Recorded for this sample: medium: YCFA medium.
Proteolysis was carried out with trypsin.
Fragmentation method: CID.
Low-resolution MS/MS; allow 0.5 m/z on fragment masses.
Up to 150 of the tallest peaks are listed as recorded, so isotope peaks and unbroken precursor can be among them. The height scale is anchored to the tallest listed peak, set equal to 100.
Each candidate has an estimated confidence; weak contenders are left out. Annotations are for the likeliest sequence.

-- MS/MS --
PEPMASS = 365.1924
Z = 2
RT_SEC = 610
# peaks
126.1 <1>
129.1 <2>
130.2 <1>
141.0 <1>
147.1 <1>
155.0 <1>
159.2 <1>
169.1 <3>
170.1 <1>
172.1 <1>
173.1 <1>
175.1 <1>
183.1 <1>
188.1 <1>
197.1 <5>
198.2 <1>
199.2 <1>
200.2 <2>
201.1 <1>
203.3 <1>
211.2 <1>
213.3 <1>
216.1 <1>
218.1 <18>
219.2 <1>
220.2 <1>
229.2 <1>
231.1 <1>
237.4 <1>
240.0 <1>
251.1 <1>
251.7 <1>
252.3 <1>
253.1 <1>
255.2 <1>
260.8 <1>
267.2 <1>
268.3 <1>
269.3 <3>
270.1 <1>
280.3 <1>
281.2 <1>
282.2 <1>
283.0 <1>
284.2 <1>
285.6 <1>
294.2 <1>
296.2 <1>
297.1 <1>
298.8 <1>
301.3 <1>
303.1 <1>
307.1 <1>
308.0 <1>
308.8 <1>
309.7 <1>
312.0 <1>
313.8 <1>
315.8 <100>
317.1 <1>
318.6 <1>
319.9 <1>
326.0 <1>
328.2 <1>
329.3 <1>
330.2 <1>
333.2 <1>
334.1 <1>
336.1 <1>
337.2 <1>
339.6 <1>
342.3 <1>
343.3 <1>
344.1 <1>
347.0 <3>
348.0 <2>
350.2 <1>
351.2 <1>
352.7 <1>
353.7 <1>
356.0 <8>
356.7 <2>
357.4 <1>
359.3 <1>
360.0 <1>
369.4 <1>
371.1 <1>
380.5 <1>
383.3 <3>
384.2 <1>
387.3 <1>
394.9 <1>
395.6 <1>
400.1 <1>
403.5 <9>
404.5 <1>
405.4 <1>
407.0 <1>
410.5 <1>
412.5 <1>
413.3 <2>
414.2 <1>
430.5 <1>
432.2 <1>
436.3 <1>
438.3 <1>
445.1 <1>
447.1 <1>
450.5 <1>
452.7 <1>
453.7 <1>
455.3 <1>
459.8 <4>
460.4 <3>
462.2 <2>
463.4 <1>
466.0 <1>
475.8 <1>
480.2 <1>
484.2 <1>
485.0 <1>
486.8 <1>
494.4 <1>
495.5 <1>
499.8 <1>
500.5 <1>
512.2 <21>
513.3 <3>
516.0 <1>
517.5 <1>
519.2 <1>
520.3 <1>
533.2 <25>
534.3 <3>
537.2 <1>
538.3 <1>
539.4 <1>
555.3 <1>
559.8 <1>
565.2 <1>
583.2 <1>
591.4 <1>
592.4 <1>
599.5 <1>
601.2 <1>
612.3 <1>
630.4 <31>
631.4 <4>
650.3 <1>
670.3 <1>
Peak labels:
- y2 +AK, 218.1
- y5 +ADE, 533.2
- y6 +P, 630.4
- y6++, 315.8
- b2 +VP, 197.1
- b4 +AD, 383.3
- b5 +E, 512.2
- y1-H2O, 129.1
- a2, 169.1
- prec-H2O++, 356.0
- b4 13C, 384.2
- b5 13C, 513.3
- y5 13C, 534.3
- y6 13C, 631.4
First choice: VPADEAK
Confidence: high, 99%
Elemental formula: C31H52N8O12
Calculated monoisotopic mass: 728.3705 Da
Bond coverage: 4 of 6
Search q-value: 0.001
Neutral mass: 728.370 Da